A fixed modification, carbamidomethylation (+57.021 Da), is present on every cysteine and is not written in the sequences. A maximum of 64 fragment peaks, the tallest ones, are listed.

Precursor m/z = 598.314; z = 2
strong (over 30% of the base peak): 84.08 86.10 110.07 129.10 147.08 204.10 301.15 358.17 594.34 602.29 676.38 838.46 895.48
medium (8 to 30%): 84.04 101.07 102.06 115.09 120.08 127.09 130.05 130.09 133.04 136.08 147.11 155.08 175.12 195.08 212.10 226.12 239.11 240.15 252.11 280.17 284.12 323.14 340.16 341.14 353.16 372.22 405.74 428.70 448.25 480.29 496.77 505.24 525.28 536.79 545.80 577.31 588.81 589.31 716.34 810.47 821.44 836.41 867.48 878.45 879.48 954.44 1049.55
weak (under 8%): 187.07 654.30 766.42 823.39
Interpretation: KITHNPFGPGQ 0.99
PTMs: none; Chemical formula: C54H82N16O15; Calculated mass: 1194.6146 Da; Share of listed intensity explained: 73%; Cleavages seen: 8 of 10; Protein match: Galectin-4 (LGALS4, P56470); Protein's organism: Homo sapiens; Precursor neutral mass: 1194.613 Da; Residues the ladder does not order: K1-I2, T3-H4
Peak assignments:
84.04,imm(Q-NH3)
84.08,imm(K-NH3)
86.10,imm(L/I)
101.07,imm(Q)
110.07,imm(H)
120.08,imm(F)
127.09,int(GP-CO)
130.05,y1-NH3
147.08,y1
155.08,int(GP)
187.07,y2-NH3
204.10,y2
212.10,int(NP)
239.11,int(TH)
252.11,int(HN)
284.12,y3-NH3
301.15,y3
340.16,y4-H2O
341.14,y4-NH3
353.16,int(THN)
358.17,y4
448.25,b8²⁺
480.29,b4
496.77,b9²⁺
505.24,y5
525.28,b10²⁺
577.31,b5-NH3
589.31,prec-H2O²⁺
594.34,b5
602.29,y6
716.34,y7
821.44,b7-NH3
838.46,b7
867.48,a8
878.45,b8-NH3
895.48,b8
954.44,y9
1049.55,b10

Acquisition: The sample originates from Homo sapiens. The sample: material: lung tissue; clinical group: lung adenocarcinoma tumor; method: nanoLC-MS/MS, Q Exactive Plus, data-dependent, label-free. The fragmentation method was HCD.